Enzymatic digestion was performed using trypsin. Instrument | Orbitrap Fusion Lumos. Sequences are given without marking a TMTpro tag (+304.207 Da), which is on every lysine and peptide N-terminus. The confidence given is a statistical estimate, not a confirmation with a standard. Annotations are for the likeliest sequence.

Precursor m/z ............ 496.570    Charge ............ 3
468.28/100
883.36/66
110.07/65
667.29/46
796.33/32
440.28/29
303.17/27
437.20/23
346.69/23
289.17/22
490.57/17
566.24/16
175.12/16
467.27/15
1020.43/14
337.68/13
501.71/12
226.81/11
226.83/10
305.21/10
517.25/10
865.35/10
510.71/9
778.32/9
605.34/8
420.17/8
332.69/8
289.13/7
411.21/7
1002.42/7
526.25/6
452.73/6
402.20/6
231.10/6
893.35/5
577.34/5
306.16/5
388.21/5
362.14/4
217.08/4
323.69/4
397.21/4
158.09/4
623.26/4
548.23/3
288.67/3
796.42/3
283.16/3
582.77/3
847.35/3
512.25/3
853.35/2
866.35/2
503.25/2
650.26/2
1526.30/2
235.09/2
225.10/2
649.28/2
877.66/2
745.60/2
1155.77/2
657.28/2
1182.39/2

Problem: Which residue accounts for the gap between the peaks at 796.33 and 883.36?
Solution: Difference 87.03, in line with serine (S) (residue mass 87.03).

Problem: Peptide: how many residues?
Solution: A total of 9 residues.

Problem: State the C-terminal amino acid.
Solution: Arginine (R)

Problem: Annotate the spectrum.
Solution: {"175.12": "y1 +R", "306.16": "y2 +M", "437.20": "y3 +M", "566.24": "y4 +E", "667.29": "y5 +T", "796.33": "y6 +E", "883.36": "y7 +S", "1020.43": "y8 +H", "510.71": "y8²⁺", "468.28": "b1 +Y", "605.34": "b2 +H", "303.17": "b2²⁺", "346.69": "b3²⁺ +S", "411.21": "b4²⁺ +E", "526.25": "b6²⁺ +TE", "158.09": "y1-NH3", "289.13": "y2-NH3", "420.17": "y3-NH3", "548.23": "y4-H2O", "649.28": "y5-H2O", "650.26": "y5-NH3", "778.32": "y6-H2O", "865.35": "y7-H2O", "866.35": "y7-NH3", "1002.42": "y8-H2O", "501.71": "y8-H2O²⁺", "337.68": "b3-H2O²⁺", "402.20": "b4-H2O²⁺", "452.73": "b5-H2O²⁺", "517.25": "b6-H2O²⁺", "582.77": "b7-H2O²⁺", "440.28": "a1", "577.34": "a2", "490.57": "prec-H2O³⁺", "217.08": "int SE", "225.10": "int HS", "231.10": "int ET", "362.14": "int TEM", "110.07": "imm H", "305.21": "whole tag"}

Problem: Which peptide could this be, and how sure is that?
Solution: YHSETEMMR
Confidence: 99%
Could also be: none in contention

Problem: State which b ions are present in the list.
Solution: b1, b2, b3, b4 and b6.

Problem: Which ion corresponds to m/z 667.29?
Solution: m/z 667.29 is y5: the last 5 residues (TEMMR), charge 1+.

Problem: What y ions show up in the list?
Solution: y1, y2, y3, y4, y5, y6, y7 and y8.

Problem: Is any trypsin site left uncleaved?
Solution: No.